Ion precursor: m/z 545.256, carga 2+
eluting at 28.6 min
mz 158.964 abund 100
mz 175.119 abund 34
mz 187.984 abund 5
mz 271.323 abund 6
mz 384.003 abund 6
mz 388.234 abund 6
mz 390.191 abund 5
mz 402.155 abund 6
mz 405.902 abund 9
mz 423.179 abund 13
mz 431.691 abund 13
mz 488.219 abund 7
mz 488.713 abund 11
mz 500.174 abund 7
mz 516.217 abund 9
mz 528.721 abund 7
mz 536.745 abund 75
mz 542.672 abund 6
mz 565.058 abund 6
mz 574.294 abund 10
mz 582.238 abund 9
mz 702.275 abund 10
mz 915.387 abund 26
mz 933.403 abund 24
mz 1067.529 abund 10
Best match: INHEGEVNR with a sodium ion in place of a proton (+21.982 Da) (unlocalised)
P(correct): 0.90
Protein's organism: Rattus norvegicus | Measured neutral mass: 1088.497 Da
Annotation: 175.119: y1, 388.234: y3, 574.294: y5, 431.691: y7++, 488.713: y8++, 516.217: b4, 702.275: b6, 915.387: b8, 423.179: y7-NH3++, 488.219: a4, 536.745: precursor-NH3++

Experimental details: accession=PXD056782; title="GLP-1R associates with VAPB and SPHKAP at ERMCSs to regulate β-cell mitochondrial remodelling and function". The sample was taken from Rattus norvegicus. Peptides were generated by digestion with trypsin. Data were collected with HCD fragmentation on Q Exactive.